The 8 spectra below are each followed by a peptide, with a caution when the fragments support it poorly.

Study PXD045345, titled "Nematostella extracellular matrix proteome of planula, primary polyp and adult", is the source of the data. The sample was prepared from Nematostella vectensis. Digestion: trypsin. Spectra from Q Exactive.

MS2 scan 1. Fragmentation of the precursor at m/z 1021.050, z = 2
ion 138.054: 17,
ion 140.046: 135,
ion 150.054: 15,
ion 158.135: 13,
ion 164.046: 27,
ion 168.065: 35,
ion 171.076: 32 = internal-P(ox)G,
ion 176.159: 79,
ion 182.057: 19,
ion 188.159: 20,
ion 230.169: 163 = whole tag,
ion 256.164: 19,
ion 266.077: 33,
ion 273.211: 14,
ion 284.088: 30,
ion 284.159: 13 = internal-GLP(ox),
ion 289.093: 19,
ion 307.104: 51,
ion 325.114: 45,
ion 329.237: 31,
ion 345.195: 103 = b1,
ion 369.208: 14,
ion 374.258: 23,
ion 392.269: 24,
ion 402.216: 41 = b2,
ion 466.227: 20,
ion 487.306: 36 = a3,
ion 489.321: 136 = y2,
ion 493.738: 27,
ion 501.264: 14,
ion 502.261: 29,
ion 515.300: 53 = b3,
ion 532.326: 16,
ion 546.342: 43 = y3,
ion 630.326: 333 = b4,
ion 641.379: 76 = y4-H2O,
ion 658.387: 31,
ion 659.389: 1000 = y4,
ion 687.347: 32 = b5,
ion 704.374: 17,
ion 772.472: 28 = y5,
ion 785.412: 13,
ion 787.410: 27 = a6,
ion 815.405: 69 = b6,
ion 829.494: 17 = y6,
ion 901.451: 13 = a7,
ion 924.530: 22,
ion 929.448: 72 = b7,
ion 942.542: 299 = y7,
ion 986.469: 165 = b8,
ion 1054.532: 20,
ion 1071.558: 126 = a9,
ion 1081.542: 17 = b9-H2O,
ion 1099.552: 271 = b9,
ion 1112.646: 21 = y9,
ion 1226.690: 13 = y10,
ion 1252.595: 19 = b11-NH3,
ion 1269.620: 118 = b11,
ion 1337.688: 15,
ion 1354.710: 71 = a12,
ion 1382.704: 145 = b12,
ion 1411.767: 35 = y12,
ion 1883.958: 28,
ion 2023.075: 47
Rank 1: (tmt)-DGLDGQNGLP(ox)GIP(ox)GP(ox)K(tmt) 90%
Calculated mass: 2040.0893 Da; Observed mass: 2040.085 Da

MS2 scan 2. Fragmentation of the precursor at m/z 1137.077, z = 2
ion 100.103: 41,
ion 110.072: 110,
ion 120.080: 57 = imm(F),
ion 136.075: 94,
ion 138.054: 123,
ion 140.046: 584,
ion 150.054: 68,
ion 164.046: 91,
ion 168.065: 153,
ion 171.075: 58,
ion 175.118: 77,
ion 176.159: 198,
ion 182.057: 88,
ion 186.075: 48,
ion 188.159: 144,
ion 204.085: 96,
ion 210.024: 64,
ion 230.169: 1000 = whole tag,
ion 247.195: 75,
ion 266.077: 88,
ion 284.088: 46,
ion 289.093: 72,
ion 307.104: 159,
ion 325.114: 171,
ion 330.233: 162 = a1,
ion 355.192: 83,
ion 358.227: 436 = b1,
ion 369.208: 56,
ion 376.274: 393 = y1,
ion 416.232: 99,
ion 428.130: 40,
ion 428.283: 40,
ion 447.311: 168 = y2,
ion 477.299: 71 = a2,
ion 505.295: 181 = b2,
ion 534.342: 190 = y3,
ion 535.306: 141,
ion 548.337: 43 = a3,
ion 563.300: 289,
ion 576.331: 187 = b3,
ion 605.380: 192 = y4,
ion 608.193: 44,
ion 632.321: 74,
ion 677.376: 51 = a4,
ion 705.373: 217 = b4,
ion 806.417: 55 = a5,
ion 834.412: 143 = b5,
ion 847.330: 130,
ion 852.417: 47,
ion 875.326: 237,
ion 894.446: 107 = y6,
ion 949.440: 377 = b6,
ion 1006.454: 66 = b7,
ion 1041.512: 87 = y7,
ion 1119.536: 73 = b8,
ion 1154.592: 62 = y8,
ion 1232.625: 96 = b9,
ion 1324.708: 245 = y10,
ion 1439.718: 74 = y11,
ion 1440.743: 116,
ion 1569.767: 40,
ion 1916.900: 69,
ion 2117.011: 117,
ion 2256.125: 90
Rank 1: (tmt)-QFAEEN(deam)GLLFC(cam)EASAK(tmt) 99%
Calculated mass: 2272.1451 Da; Observed mass: 2272.139 Da

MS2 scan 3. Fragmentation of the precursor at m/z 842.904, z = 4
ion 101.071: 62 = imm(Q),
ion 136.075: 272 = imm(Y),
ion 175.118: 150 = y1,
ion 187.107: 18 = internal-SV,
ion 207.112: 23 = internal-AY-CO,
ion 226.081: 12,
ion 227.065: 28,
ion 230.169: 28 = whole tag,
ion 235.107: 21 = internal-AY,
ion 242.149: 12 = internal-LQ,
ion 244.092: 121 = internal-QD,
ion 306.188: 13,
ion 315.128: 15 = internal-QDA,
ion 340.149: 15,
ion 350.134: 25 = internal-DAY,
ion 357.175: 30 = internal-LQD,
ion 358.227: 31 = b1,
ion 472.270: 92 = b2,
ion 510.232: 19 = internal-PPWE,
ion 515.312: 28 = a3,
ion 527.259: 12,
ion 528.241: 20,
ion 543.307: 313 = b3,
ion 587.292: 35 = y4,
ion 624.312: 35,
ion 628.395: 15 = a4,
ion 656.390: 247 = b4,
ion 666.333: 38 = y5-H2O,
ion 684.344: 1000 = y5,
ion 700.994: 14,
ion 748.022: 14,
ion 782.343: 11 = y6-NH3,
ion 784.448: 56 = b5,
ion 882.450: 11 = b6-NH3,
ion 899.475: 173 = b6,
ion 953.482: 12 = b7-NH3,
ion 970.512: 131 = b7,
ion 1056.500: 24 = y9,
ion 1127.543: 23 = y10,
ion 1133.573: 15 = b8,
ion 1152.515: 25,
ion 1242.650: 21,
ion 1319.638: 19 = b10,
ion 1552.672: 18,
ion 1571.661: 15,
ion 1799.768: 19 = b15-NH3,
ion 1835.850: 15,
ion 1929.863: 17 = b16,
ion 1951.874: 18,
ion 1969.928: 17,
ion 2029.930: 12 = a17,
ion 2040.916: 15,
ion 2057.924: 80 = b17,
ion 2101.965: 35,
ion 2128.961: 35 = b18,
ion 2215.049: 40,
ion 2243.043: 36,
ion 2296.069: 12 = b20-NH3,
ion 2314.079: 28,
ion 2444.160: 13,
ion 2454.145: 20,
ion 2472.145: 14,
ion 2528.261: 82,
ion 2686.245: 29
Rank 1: (tmt)-QNALQDAYADVDTGSIQALAASVDPPWER and a calcium ion in place of two protons (+37.947 Da), position not fixed by the fragments 90%
Observed mass: 3367.587 Da

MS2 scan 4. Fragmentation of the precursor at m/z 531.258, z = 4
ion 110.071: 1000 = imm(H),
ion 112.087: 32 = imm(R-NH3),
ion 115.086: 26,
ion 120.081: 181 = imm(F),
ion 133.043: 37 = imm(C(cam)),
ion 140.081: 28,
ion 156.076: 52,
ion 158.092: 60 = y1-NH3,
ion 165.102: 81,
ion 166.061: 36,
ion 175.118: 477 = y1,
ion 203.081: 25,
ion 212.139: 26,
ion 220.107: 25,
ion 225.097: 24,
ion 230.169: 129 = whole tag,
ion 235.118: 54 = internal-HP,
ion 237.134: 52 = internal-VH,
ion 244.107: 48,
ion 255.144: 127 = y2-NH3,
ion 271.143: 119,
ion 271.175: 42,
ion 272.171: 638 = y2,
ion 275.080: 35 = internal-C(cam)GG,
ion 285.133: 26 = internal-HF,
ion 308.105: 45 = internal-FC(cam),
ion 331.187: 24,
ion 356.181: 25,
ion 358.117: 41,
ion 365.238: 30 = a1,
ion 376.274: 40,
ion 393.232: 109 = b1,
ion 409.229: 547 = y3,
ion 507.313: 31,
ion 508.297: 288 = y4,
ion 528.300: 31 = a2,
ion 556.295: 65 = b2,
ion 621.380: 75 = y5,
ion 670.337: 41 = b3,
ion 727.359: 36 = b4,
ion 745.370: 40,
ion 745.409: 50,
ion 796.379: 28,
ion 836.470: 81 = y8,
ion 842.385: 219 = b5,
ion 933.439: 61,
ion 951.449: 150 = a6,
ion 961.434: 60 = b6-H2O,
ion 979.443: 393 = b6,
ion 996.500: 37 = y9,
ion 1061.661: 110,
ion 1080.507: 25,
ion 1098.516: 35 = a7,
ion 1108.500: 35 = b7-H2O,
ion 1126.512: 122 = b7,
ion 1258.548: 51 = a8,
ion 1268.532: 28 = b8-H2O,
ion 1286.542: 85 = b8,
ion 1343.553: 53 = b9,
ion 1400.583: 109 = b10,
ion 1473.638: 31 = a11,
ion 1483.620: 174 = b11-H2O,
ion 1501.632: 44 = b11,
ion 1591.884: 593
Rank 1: (tmt)-YYNGN(deam)HFC(cam)GGTLVHPR 98%
Calculated mass: 2121.0053 Da; Observed mass: 2121.003 Da

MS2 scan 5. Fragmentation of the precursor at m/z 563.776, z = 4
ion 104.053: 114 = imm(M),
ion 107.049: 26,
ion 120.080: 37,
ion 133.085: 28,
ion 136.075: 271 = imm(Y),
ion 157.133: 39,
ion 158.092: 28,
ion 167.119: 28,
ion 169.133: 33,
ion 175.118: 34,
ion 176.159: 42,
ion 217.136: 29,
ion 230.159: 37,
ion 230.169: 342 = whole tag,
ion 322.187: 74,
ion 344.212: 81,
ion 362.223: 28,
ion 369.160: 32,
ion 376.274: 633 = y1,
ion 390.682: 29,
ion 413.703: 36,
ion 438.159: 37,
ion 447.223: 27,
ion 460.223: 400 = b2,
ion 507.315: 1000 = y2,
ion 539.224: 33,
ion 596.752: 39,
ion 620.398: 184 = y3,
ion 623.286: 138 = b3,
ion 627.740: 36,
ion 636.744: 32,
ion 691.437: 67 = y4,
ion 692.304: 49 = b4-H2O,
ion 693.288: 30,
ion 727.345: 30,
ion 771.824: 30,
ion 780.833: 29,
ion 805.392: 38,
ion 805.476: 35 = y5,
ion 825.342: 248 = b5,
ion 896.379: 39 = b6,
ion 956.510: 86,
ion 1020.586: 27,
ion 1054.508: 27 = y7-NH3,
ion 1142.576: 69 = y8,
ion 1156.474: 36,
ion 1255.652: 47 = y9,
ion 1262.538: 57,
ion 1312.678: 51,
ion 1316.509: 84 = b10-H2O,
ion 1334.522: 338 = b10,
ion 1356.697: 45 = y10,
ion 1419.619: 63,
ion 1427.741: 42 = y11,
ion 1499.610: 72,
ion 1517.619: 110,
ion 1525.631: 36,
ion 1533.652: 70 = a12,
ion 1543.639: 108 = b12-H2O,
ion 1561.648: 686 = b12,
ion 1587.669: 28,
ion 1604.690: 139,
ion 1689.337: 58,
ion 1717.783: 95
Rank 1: (tmt)-DDYSDATLADINALMK(tmt), carrying a calcium ion in place of two protons (+37.947 Da) at an undetermined site 90%
Observed mass: 2251.075 Da

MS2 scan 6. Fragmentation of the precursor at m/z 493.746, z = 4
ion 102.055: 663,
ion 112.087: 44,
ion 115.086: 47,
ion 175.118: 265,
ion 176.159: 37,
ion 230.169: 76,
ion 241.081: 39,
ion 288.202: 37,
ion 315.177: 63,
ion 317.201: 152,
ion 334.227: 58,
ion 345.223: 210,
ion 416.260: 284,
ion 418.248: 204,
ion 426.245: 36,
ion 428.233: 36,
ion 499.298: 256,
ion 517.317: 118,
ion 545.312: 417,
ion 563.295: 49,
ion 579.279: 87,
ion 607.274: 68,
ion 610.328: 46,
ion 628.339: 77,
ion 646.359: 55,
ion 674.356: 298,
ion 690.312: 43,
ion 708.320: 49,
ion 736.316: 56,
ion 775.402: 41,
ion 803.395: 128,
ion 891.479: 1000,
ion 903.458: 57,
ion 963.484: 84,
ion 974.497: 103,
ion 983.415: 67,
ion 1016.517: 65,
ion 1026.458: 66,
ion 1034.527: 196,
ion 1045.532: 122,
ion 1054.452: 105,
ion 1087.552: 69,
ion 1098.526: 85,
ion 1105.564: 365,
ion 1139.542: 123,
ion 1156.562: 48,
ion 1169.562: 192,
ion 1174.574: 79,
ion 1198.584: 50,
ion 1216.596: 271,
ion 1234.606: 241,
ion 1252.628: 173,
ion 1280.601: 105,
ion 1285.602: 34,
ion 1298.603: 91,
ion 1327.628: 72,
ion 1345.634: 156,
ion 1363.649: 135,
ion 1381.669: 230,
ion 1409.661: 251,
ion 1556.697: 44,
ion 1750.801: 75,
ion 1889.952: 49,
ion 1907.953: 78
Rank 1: unassigned
Observed mass: 1970.955 Da

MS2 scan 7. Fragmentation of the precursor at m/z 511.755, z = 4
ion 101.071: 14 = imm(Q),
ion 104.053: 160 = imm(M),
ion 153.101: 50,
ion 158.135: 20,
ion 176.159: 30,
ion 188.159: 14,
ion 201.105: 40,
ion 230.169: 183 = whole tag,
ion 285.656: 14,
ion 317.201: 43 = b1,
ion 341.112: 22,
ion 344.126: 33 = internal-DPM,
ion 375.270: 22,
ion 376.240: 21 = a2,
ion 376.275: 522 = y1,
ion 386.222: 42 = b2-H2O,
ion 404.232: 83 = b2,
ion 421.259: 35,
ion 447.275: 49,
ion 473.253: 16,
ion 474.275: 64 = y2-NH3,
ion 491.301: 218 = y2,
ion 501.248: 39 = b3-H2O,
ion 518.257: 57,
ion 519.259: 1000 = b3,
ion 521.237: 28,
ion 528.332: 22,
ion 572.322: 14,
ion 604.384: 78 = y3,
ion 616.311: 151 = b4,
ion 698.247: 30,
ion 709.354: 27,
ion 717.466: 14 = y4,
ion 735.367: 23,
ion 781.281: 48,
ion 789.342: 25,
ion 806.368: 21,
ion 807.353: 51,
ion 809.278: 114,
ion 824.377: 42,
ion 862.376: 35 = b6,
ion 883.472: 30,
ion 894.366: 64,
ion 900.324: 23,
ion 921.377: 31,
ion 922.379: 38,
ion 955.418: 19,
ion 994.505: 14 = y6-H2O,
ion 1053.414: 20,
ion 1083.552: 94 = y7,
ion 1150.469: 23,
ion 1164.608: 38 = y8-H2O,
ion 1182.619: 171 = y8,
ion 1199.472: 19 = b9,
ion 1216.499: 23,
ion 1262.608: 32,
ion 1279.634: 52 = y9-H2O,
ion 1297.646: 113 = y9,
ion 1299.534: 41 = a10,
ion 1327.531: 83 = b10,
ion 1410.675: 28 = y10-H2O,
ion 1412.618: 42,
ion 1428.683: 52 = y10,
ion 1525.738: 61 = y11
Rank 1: (tmt)-SSDPMDVAEQILDK(tmt) and a calcium ion in place of two protons (+37.947 Da), position not fixed by the fragments 90%
Observed mass: 2042.991 Da

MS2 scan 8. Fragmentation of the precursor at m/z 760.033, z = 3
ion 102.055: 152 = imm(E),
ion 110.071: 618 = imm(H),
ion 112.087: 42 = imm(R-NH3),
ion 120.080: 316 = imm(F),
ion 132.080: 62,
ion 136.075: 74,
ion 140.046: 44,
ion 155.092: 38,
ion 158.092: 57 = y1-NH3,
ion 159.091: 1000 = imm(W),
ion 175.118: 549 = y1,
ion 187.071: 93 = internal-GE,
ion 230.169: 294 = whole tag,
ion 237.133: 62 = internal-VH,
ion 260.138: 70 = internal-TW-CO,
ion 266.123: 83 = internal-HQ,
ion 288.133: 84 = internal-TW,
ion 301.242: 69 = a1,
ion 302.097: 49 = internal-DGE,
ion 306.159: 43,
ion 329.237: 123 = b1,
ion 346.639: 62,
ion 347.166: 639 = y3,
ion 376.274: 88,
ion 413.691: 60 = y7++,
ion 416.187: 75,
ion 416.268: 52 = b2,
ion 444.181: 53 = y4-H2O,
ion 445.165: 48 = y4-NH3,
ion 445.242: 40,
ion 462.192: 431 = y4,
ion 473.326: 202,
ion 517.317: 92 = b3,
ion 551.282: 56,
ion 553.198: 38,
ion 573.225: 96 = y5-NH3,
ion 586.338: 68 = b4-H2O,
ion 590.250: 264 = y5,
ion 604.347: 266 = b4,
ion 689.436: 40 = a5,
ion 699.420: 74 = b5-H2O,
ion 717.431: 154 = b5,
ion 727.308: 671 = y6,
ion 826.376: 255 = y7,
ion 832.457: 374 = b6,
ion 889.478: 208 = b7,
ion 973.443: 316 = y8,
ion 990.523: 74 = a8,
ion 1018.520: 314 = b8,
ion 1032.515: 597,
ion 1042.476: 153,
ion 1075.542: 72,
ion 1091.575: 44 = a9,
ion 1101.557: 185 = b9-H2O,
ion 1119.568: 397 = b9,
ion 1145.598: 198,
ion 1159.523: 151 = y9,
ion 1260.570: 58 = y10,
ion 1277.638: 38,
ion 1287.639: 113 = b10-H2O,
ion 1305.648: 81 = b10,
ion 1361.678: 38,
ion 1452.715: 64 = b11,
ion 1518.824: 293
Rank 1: (tmt)-VSTSLDGETWFVHQN(deam)GDR 99%
Calculated mass: 2277.0865 Da; Observed mass: 2277.077 Da